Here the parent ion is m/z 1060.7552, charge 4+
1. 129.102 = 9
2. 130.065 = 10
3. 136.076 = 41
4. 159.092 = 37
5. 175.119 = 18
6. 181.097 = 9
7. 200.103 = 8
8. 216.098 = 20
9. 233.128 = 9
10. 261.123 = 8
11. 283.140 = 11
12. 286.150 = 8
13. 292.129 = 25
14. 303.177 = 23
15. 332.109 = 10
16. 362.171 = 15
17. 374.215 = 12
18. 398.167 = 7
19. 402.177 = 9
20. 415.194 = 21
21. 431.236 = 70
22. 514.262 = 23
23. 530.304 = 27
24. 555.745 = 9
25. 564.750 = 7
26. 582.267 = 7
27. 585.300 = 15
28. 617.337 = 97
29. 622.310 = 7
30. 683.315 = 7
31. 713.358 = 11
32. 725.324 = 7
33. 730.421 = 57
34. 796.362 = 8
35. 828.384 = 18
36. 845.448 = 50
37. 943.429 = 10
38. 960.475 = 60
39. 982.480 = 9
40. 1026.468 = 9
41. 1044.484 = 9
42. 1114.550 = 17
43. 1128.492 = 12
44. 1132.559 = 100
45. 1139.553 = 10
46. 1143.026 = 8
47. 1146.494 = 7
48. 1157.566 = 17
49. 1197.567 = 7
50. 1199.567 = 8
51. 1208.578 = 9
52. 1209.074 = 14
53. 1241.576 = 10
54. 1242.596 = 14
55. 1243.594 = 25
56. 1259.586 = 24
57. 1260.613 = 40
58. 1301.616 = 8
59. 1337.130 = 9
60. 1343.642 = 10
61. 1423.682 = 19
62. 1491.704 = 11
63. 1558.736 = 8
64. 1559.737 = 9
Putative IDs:
- NGKDVAQDGSSSLPYTPEHAFTLWSQYQATDDISVGAGAR 99%
Modifications: none
Molecular formula: C184H275N51O65
Calculated mass: 4238.9781 Da
Bond coverage: 22 of 39
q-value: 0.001
Organism: Escherichia coli
Observed mass: 4238.992 Da
Residues the ladder does not order: N1-D4, G9-S12, P14-E18, H19-L23, S25-Q26, A29-T30, G38-A39
Annotated peaks: {"y1": 175.12, "y3": 303.18, "y4": 374.22, "y5": 431.24, "y6": 530.30, "y7": 617.34, "y8": 730.42, "y9": 845.45, "y10": 960.48, "y12": 1132.56, "y13": 1260.61, "y14": 1423.68, "y22++": 1197.57, "b4": 415.19, "b5": 514.26, "b6": 585.30, "b7": 713.36, "b8": 828.38, "b12": 1146.49, "b13": 1259.59, "b23++": 1208.58, "b24++": 1301.62, "y3-NH3": 286.15, "y12-H2O": 1114.55, "y13-NH3": 1243.59, "b3-NH3": 283.14, "b4-NH3": 398.17, "b12-H2O": 1128.49, "b12-H2O++": 564.75, "b13-H2O": 1241.58, "b22-H2O++": 1143.03, "b23-H2O++": 1199.57, "int. AQ": 200.10, "int. SQ": 216.10, "int. PY-CO": 233.13, "int. PY": 261.12, "int. QY": 292.13, "int. TDD": 332.11, "int. PYT": 362.17, "int. WSQ": 402.18, "int. PEHAF": 582.27, "int. PEHAFT": 683.32, "int. PYTPEH": 725.32, "immonium Y": 136.08, "immonium W": 159.09, "b23++ M+1": 1209.07}

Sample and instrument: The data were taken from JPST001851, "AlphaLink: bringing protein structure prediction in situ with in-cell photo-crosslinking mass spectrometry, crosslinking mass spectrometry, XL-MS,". This sample is of Escherichia coli origin. Sample details: run type: fraction series; strain: K12; material: cells; treatment: photo-leucine labelling and in-cell UV crosslinking; dose: 0.75 mM photo-leucine; time: 22 h growth; medium: M9 minimal medium with 0.2% glucose; extract: membrane fraction, crosslinked peptides enriched by SCX and SEC; fraction: SCX18_SEC6. Protease for the digest: trypsin. Measurements were performed with Orbitrap Fusion Lumos as the instrument.